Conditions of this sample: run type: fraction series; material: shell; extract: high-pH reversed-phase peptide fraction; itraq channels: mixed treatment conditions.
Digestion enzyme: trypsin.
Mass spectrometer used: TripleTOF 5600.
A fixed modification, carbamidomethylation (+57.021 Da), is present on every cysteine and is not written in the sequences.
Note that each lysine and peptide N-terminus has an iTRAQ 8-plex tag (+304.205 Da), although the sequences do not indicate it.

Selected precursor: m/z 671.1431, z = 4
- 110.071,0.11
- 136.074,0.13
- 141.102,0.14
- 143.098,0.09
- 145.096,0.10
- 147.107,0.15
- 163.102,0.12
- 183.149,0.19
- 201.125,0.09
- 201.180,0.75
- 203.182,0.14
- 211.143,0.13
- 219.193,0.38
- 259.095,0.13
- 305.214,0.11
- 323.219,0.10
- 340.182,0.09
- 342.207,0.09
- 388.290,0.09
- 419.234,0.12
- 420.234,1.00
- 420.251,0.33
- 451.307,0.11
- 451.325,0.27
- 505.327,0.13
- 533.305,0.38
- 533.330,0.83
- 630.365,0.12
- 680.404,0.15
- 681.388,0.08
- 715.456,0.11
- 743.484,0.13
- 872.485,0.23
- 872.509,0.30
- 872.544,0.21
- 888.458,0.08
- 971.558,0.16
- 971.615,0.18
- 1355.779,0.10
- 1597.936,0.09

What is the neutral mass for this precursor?
The neutral mass is 2680.543 Da, from (m/z − 1.00728) × 4.

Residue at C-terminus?
The residue is lysine (K).

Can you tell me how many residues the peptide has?
The peptide has 15 residues.

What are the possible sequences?
DIPIEVLELENKNDK (confident)

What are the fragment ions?
183.149 -> int(IP-CO) | 211.143 -> int(IP) | 305.214 -> intact tag | 420.234 -> b1 | 451.325 -> y1 | 505.327 -> a2 | 533.305 -> y8³⁺ | 533.330 -> b2 | 630.365 -> b3 | 872.509 -> b5 | 971.558 -> b6 | 1355.779 -> y6

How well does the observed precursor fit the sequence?
m/z (calc) = 671.1427; error = +0.7 ppm.

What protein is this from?
Eukaryotic translation initiation factor 3 subunit B (Ahy_B10g104643, A0A444X619), residues 452 to 466; it is shared, with other genes numbering 1.